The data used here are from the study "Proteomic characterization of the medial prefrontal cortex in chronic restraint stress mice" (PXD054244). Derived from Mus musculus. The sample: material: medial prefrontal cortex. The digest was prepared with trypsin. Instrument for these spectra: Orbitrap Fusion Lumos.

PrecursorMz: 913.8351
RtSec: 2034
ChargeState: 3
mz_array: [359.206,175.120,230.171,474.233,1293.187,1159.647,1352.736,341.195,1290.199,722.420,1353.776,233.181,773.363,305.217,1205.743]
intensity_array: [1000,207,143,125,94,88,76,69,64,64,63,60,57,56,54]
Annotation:
ion	m/z
y1	175.120
y3	359.206
y4	474.233
y3-H2O	341.195
cleaved tag	305.217
Best match: [TMTpro]-SGK[TMTpro]YDLDFK[TMTpro]SPDDPSR
ID confidence: 0.90
Other candidates: none in contention
Modifications: a TMTpro tag on the N-terminus, a TMTpro tag on K3 and a TMTpro tag on K9
Calculated mass: 2738.4697 Da
Explained intensity: 66%
Cleavages seen: 3 of 15
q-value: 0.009
Protein match: Alpha-enolase (Eno1, P17182)
Location: 254-269
Protein's organism: Mus musculus
Precursor neutral mass: 2738.483 Da
Residues the ladder does not order: S1-D12, P14-S15